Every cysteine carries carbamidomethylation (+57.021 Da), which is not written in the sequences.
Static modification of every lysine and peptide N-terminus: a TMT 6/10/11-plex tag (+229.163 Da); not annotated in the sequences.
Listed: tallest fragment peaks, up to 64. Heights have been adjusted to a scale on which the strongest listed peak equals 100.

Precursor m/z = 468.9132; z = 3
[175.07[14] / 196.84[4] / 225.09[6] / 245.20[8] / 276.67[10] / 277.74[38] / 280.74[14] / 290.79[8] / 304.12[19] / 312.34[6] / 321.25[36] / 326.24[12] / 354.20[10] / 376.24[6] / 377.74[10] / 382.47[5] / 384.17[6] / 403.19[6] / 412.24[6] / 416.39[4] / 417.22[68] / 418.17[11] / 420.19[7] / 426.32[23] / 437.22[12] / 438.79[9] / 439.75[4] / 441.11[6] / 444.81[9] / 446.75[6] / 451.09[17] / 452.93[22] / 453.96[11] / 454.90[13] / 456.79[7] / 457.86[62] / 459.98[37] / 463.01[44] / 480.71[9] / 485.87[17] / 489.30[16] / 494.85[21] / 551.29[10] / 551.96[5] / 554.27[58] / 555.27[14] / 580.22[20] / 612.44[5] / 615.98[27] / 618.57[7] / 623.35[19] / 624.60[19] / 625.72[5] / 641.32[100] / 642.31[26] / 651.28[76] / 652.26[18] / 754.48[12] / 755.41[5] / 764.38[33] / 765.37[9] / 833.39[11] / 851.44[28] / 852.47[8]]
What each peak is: 175.07: y1 +R, 304.12: y2 +E, 417.22: y3 +L, 554.27: y4 +H, 277.74: y4++, 641.32: y5 +S, 321.25: y5++, 754.48: y6 +L, 377.74: y6++, 420.19: b1 +W(kyn), 580.22: b2 +C, 651.28: b3 +A, 764.38: b4 +L, 851.44: b5 +S, 426.32: b5++, 494.85: b6++ +H, 551.29: b7++ +L, 615.98: b8++ +E, 833.39: b5-H2O, 485.87: b6-H2O++, 623.35: a3 or y5-H2O, 463.01: precursor-H2O+++, 418.17: y3 isotope, 555.27: y4 isotope, 642.31: y5 isotope, 652.26: b3 isotope, 755.41: y6 isotope, 765.37: b4 isotope, 852.47: b5 isotope
Likeliest peptide: W(kyn)CALSHLER, probability 90%
Formula: C58[13C]4H98N17[15N]O17S; Intensity explained: 67%; Cleavages seen: 8 of 8; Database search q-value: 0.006; Observed mass: 1403.718 Da

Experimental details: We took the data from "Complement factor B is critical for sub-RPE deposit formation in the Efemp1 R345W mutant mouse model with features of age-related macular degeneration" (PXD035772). Sampled organism(s): Mus musculus. Digestion enzyme: trypsin. The peptide ions were fragmented by CID; the mass spectrometer was Orbitrap Fusion Lumos. MS2 resolution: low (0.5 m/z tolerance).